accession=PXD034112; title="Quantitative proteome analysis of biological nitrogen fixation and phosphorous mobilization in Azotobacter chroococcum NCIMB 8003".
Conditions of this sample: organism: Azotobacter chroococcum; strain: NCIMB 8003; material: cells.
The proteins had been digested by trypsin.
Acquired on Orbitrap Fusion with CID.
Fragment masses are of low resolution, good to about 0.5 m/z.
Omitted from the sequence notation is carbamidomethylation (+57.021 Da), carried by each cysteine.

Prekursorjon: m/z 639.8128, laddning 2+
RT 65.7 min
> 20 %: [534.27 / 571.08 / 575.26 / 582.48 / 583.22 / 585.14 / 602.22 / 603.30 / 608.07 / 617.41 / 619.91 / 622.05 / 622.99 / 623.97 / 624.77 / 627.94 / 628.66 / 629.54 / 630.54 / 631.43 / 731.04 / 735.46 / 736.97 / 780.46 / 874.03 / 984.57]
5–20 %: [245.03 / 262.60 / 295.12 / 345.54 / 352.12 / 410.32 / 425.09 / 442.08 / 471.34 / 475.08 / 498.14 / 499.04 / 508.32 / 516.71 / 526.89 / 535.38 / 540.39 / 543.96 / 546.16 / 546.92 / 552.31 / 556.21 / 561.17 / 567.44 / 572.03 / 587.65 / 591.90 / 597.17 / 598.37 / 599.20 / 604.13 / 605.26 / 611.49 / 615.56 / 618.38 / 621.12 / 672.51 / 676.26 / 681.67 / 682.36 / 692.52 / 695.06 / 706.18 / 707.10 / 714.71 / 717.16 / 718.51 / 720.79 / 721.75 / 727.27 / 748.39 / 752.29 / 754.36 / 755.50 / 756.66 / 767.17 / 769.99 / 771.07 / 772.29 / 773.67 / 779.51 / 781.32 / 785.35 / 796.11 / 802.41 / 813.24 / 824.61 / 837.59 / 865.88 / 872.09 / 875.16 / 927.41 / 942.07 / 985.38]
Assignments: 534.27: y5 | 780.46: y7 +FV | 927.41: y8 +F | 984.57: y9 +G | 295.12: b2 +M(ox)F | 352.12: b3 +G | 802.41: b7 | 471.34: a4 | 630.54: parent-H2O(2+) | 535.38: y5 iso1 | 781.32: y7 iso1 | 985.38: y9 iso1
Proposed peptide: M(ox)FGFFVGQAMK - 90%
Mods: oxidation on M1
Formula: C60H87N13O14S2
Theoretical neutral mass: 1277.5937 Da
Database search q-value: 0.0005
Measured neutral mass: 1277.611 Da